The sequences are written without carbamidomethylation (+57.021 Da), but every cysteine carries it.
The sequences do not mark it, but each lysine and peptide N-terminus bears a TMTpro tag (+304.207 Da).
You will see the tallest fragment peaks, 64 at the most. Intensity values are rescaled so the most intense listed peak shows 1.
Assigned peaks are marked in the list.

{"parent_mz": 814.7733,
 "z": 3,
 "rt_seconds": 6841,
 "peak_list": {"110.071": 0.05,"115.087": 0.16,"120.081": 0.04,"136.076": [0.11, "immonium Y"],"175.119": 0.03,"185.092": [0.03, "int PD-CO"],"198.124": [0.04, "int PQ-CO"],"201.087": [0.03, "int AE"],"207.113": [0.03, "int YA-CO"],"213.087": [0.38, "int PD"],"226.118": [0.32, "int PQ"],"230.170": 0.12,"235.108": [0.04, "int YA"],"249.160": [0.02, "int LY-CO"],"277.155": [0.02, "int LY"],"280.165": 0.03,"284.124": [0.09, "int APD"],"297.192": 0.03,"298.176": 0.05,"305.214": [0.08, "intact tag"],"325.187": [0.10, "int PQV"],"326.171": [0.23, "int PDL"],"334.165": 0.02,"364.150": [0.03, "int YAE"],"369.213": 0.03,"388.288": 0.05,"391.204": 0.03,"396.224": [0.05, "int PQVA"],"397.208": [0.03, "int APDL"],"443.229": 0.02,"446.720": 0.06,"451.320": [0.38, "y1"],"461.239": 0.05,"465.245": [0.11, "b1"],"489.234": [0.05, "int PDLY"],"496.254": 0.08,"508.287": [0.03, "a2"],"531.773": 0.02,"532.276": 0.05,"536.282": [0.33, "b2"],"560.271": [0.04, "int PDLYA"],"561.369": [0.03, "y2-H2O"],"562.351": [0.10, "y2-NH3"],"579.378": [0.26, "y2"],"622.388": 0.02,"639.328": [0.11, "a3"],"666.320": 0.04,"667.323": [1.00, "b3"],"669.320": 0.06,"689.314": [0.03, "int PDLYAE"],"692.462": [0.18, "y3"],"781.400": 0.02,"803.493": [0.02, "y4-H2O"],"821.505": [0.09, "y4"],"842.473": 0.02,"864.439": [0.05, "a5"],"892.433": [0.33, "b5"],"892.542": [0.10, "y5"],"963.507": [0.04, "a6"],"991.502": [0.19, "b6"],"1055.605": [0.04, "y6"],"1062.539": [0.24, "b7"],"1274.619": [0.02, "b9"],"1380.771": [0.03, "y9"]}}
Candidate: CAMPQVAPDLYAELQK (prob. 0.99)
Modifications: only the fixed ones | Molecular formula: C96[13C]14H178N22[15N]4O31S2 | Explained intensity: 83% | Cleavages seen: 13 of 15 | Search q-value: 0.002 | Source protein: Damage-control phosphatase ARMT1 (ARMT1, Q9H993) | Residues: 343-358 | Organism: Homo sapiens | Precursor neutral mass: 2441.298 Da | Cleavage: one end was not made by the enzyme | Order not shown by the fragments: P4-Q5, P8-D9

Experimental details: The sample was sourced from Homo sapiens. The digest was prepared with trypsin. Fragmentation was carried out by HCD, with Orbitrap Exploris 480 as the instrument.